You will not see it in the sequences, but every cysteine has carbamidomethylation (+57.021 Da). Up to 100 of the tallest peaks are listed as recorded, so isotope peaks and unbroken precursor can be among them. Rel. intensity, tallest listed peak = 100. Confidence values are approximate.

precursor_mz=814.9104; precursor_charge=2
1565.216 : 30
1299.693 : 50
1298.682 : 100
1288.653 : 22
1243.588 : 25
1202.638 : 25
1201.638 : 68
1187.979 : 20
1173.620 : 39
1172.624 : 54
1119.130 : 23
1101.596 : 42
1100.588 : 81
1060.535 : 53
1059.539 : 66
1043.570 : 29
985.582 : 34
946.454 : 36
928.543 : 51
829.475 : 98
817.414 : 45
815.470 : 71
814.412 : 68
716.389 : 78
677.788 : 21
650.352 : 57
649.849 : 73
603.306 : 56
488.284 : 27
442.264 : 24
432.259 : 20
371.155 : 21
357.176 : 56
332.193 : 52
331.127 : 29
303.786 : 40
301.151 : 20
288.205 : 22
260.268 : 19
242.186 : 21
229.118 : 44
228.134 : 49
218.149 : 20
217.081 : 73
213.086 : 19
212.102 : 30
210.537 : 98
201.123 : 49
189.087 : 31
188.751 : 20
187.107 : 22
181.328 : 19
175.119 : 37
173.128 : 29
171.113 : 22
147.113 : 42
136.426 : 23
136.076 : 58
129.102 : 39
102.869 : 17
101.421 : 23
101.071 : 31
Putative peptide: SENPTGDVLLDEALR
Probability: 99%
Modified residues: none
Error: +0.6 ppm
Explained intensity: 41%
Cleavages seen: 12 of 14
Source protein: Golgi phosphoprotein 3-like (LOC116294632, A0A6P8HRD2)
Residues: 110-124
Measured neutral mass: 1627.806 Da
Assigned peaks:
175.12: y(1)
189.09: a(2)
217.08: b(2)
288.21: y(2)
331.13: b(3)
371.16: int(PTGD)
488.28: y(4)
603.31: y(5)
649.85: y(12)++
650.35: y(12)++ M+1
716.39: y(6)
829.48: y(7)
928.54: y(8)
1043.57: y(9)
1100.59: y(10)
1101.60: y(10) M+1
1201.64: y(11)
1202.64: y(11) M+1
1298.68: y(12)
1299.69: y(12) M+1

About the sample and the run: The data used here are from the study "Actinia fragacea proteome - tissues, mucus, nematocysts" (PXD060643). In terms of species, the sample is from Actinia fragacea. The sample: material: nematocysts; extract: SDT buffer protein extract, trypsin digest. The protein sample was treated with trypsin for digestion. Instrument for these spectra: Q Exactive HF.